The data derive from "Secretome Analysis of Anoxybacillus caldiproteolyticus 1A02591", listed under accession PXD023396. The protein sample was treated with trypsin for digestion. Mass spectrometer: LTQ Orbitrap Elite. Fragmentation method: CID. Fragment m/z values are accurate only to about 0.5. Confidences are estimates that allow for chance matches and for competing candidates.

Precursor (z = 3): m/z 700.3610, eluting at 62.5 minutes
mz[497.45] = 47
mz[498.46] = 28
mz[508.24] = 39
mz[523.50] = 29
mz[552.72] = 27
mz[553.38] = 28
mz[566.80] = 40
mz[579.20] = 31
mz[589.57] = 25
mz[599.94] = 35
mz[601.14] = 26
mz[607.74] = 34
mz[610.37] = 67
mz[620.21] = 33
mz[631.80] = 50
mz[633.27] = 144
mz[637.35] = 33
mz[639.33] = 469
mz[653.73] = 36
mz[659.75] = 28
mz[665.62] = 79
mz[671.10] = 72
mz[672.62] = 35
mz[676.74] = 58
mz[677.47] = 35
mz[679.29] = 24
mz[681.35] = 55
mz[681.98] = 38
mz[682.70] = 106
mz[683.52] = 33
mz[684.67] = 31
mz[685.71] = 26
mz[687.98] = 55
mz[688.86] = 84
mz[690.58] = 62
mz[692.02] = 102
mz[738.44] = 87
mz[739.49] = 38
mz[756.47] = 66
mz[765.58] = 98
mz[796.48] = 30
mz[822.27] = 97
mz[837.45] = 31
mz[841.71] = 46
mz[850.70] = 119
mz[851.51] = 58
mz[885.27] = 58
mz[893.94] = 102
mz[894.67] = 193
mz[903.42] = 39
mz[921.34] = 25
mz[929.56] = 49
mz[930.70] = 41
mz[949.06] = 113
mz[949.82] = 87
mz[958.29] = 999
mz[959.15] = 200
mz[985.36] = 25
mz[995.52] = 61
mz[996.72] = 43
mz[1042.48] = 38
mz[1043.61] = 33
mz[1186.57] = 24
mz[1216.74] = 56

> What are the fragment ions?
| m/z | ion |
|---|---|
| 508.24 | y(4) |
| 637.35 | y(5) |
| 738.44 | y(6) |
| 837.45 | y(7) |
| 995.52 | y(9) |
| 566.80 | y(10)^2 |
| 765.58 | y(13)^2 |
| 822.27 | y(14)^2 |
| 850.70 | y(15)^2 |
| 893.94 | y(16)^2 |
| 929.56 | y(17)^2 |
| 958.29 | y(18)^2 |
| 639.33 | y(18)^3 |
| 949.06 | y(18)-18^2 |
| 739.49 | y(6) 13C |

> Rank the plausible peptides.
AIGASGLHPYHGTVTESFVR
Estimated confidence: very high

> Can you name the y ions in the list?
y4, y5, y6, y7, y9, y10, y13, y14, y15, y16, y17 and y18.